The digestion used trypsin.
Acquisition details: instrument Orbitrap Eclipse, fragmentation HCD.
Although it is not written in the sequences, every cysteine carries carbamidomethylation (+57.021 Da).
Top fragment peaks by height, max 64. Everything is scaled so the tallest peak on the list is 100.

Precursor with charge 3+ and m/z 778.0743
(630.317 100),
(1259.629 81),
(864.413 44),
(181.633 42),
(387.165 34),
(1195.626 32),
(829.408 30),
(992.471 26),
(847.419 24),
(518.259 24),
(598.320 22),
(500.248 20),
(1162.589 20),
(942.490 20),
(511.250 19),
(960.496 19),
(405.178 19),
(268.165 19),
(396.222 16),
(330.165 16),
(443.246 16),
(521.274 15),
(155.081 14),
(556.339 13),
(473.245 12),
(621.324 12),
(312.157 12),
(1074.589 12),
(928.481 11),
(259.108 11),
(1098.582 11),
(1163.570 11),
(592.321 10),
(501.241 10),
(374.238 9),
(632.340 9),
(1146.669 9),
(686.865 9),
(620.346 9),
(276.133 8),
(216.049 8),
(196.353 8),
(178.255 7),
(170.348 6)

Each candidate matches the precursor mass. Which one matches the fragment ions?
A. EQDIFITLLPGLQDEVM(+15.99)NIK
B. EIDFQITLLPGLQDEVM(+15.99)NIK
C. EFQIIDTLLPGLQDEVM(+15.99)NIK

The answer is EFQIIDTLLPGLQDEVM(+15.99)NIK, option C. Totals of matched b and y ions: 11 for A, 11 for B and 13 for C.

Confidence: firm, 99%
Assignments: 155.081 = int. PG | 259.108 = b2-H2O | 268.165 = int. LPG | 276.133 = int. FQ | 312.157 = int. IDT-H2O | 330.165 = int. IDT | 374.238 = y3 | 387.165 = b3-H2O | 396.222 = int. PGLQ | 405.178 = b3 | 443.246 = int. IIDT | 500.248 = b4-H2O | 501.241 = b4-NH3 | 511.250 = int. PGLQD | 518.259 = b4 | 521.274 = y4 | 598.320 = y11-CH4SO++ | 620.346 = y5 | 621.324 = y11-H2O++ | 630.317 = y11++ | 686.865 = y12++ | 829.408 = b7-H2O | 847.419 = b7 | 864.413 = y7 | 942.490 = b8-H2O | 960.496 = b8 | 992.471 = y8 | 1098.582 = y10-CH4SO | 1162.589 = y10 | 1195.626 = y11-CH4SO | 1259.629 = y11